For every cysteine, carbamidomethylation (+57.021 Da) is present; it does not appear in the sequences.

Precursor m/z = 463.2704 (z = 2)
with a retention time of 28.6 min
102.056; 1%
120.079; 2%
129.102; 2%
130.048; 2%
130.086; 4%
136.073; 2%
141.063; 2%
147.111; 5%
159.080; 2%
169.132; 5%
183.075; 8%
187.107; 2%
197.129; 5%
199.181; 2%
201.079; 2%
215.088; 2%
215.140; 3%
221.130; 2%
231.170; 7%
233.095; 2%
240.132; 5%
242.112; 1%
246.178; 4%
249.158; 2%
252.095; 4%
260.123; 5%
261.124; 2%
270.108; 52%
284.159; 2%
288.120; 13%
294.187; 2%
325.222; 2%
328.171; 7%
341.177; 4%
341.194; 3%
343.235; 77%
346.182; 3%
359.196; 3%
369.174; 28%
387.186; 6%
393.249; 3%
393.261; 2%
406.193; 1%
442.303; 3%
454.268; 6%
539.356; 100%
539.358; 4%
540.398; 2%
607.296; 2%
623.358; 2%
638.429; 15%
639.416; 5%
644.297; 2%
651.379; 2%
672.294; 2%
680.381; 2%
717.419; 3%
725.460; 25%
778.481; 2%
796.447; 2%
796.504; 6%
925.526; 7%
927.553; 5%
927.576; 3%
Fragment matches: 147.111 (y1); 246.178 (y2); 343.235 (y3); 442.303 (y4); 539.356 (y5); 638.429 (y6); 725.460 (y7); 796.504 (y8); 130.048 (b1); 288.120 (b3); 387.186 (b4); 129.102 (y1-H2O); 130.086 (y1-NH3); 325.222 (y3-H2O); 778.481 (y8-H2O); 183.075 (b2-H2O); 270.108 (b3-H2O); 369.174 (b4-H2O); 102.056 (a1); 260.123 (a3); 359.196 (a4); 454.268 (p-H2O++); 187.107 (int SV); 197.129 (int VP); 284.159 (int SVP); 393.249 (int VPVP)
First choice: (+42.01)-SASVPVPVK (99%)
Modifications: acetylation on the N-terminus; Formula: C42H72N10O13; Calculated mass: 924.5280 Da; Precursor error: -1.9 ppm; Intensity explained: 78%; Cleavages seen: 8 of 8; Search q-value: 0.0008; Precursor neutral mass: 924.526 Da

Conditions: Derived from Schistosoma haematobium. Sample details: strain: Egyptian strain. Digestion was done with trypsin. The peptides were measured on TripleTOF 5600.